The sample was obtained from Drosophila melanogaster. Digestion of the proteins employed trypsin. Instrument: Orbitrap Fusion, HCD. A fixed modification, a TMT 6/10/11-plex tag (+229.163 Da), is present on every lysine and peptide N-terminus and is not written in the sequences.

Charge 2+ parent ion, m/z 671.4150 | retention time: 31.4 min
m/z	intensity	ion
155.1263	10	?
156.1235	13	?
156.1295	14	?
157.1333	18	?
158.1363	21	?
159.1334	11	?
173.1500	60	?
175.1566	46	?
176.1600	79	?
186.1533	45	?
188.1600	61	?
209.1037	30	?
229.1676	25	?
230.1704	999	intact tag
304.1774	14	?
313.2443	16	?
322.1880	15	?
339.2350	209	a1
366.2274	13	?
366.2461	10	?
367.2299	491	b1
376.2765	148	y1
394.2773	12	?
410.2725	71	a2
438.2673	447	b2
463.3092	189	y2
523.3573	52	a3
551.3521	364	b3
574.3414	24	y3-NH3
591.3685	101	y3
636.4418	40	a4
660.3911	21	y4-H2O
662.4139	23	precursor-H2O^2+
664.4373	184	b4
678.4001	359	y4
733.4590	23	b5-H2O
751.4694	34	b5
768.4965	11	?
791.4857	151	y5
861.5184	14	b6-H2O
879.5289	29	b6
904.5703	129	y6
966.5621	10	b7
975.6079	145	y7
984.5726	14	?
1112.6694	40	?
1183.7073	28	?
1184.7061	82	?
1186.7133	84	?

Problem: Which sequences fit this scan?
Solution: HALISQSK - very strong, 99%

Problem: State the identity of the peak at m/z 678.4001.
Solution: It is y4 at m/z 678.4001: the last 4 residues (SQSK), charge 1+.